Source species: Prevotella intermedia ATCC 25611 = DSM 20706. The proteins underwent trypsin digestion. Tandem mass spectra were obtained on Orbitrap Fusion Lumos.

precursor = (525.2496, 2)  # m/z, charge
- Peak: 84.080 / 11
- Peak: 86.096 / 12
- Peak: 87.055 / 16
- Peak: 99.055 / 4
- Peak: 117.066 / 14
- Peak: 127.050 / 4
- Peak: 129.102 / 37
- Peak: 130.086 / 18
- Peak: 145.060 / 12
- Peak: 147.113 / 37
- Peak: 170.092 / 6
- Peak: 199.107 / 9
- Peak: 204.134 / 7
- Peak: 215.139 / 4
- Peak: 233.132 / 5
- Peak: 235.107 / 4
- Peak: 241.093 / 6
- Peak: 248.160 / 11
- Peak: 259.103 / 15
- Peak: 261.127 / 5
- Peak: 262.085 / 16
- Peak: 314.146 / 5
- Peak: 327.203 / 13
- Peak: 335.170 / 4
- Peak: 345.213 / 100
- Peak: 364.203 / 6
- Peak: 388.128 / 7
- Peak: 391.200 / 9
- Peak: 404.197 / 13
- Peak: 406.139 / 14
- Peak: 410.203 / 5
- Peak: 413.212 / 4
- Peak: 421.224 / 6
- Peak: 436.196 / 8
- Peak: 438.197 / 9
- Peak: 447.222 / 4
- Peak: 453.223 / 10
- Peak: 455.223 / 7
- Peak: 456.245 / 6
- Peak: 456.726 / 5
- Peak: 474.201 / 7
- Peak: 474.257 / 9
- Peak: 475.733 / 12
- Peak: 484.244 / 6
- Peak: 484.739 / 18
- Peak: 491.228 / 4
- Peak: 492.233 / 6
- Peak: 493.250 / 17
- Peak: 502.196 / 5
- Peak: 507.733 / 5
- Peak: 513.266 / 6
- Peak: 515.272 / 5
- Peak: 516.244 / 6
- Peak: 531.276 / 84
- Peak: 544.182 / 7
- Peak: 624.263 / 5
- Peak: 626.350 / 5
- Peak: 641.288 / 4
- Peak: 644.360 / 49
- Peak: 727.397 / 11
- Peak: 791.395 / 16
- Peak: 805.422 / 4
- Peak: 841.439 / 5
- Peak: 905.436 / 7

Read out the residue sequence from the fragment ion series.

The precursor is at m/z 525.2496, its charge is 2+, and its neutral mass is 1048.485 Da.

The y ions, taken from the C-terminus, build up from water plus a proton (19.018):
y1 147.113: +128.095 = K
y2 248.160: +101.047 = T
y3 345.213: +97.053 = P
y4 474.257: +129.044 = E
y5 531.276: +57.019 = G
y6 644.360: +113.084 = L/I
y7 791.395: +147.035 = M(+15.99)
y8 905.436: +114.041 = N
MH+ minus the last y ion: 144.06 = a gap consistent with G + S

We read the b series from the N-terminus, starting from a proton (1.007):
b2 145.060: +144.053 = a gap consistent with G + S
b3 259.103: +114.043 = N
b4 406.139: +147.036 = M(+15.99)

So far the sequence reads <gap 144.053>NM[Oxidation]LGEPTK, with masses in place of the unread parts. Each L may be isoleucine.

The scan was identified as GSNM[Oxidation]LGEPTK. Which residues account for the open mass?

144.053 Da is GS, whose residues add up to 144.053.
Total: 1048.486 Da calculated, 1048.485 Da from the precursor.

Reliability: very high
Peaks accounted for:
ion	m/z
y3	345.213
y5	531.276
y6	644.360
y1-H2O	129.102
y1	147.113
y1-NH3	130.086
prec-CH4SO++	493.250
int NM[Oxidation]	262.085
imm. N	87.055
y7	791.395
b3	259.103
b4	406.139
a2	117.066
y3-H2O	327.203
b2	145.060
imm. L/I	86.096
y2	248.160
imm. K-NH3	84.080
y7-CH4SO	727.397
y8++	453.223
int PT	199.107
y4	474.257
y8	905.436
b5-CH4SO	455.223
b4-H2O	388.128
b3-H2O	241.093
y8-CH4SO++	421.224
y4-H2O	456.245
prec-H2O++	516.244
y5-H2O	513.266
y6-H2O	626.350
b5-NH3	502.196
int M[Oxidation]L	261.127
int M[Oxidation]L-CO	233.132
y8-CH4SO	841.439
b7-CH4SO	641.288
b2-H2O	127.050